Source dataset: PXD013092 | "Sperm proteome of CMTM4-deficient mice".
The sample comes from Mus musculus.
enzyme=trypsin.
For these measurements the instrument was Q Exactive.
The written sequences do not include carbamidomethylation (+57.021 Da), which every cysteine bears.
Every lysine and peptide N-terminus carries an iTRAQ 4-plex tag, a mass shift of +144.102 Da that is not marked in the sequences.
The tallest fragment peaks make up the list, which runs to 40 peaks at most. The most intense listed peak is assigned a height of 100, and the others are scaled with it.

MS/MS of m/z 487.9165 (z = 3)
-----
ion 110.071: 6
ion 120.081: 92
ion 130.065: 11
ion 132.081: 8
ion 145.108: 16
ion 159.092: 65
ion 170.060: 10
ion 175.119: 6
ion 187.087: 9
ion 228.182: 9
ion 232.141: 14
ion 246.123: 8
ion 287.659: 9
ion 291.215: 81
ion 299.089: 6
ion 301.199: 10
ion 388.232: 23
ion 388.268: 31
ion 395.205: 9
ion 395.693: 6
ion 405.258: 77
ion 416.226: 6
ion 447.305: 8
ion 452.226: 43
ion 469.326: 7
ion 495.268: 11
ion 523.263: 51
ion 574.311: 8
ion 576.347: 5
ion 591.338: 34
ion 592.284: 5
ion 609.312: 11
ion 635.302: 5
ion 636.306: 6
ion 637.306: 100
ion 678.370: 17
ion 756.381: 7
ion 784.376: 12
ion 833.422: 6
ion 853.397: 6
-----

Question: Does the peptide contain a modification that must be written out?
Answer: Negative.

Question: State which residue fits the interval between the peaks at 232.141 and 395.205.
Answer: Between the peaks lies a gap of 163.064, matching tyrosine (Y), for which the residue mass is 163.063.

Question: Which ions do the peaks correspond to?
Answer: b5 = 637.306; F immonium = 120.081; y1 = 291.215; y2 = 405.258; W immonium = 159.092; b4 = 523.263; b3 = 452.226; y3 = 591.338; y2-NH3 = 388.232; y4 = 678.370; intact tag = 145.108; b1 = 232.141; b6 = 784.376; a4 = 495.268; a5 = 609.312; y3-NH3++ = 287.659; b2 = 395.205; y3-NH3 = 574.311; a6 = 756.381; b7-H2O = 853.397

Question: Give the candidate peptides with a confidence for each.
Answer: SYGANFSWNK (prob. 99%)